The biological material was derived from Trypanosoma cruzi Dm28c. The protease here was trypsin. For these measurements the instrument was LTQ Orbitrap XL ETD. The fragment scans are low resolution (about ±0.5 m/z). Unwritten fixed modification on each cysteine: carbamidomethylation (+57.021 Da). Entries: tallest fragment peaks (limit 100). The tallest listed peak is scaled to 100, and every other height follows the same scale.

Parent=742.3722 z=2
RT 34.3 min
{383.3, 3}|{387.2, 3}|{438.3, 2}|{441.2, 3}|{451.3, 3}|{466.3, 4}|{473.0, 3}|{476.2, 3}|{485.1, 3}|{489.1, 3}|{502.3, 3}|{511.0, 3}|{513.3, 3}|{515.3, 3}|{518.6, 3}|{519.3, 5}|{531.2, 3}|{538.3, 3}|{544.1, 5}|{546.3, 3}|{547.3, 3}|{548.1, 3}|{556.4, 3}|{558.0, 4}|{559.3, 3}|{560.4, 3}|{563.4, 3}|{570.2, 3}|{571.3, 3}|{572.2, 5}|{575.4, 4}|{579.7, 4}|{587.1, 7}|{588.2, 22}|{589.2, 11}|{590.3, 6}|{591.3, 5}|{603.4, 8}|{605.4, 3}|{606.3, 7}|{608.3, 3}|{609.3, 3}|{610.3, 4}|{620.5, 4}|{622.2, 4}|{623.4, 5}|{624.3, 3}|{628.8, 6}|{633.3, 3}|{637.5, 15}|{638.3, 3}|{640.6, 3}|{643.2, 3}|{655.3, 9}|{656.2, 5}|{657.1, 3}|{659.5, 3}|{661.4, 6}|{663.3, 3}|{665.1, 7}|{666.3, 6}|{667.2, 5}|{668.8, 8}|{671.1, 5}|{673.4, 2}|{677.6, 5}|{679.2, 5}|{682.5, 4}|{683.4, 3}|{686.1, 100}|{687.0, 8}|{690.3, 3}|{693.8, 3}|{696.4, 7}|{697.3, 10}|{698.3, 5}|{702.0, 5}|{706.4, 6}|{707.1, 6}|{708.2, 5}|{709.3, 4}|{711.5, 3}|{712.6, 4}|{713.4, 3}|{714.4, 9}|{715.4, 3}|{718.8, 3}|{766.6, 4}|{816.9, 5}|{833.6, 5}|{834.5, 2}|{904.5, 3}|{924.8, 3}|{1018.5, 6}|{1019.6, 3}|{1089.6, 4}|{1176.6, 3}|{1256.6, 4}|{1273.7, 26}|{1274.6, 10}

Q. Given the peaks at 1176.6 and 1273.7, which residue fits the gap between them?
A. A residue mass of 97.1, that of proline (P), matches the observed gap of 97.1.

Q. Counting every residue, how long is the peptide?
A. 15 amino acid residues.

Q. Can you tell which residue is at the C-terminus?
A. Lysine (K)

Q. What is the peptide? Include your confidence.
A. LPPSANADDAANSLK
Estimated confidence: very strong, 99%
Could also be: none

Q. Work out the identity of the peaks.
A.
mz,ion
438.3,a5
466.3,b5
563.4,b6-NH3
603.4,y6
637.5,y13²⁺
686.1,y14²⁺
766.6,b8
904.5,y9
1018.5,y10
1019.6,y10 isotope
1089.6,y11
1176.6,y12
1273.7,y13
1274.6,y13 isotope

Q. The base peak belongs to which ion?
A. That's y14²⁺ at m/z 686.1, in other words the last 14 residues (PPSANADDAANSLK), charge 2+.

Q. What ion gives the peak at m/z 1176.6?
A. Ion y12 is the peak at m/z 1176.6: the last 12 residues (SANADDAANSLK), charge 1+.

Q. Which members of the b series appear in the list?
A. b5 and b8.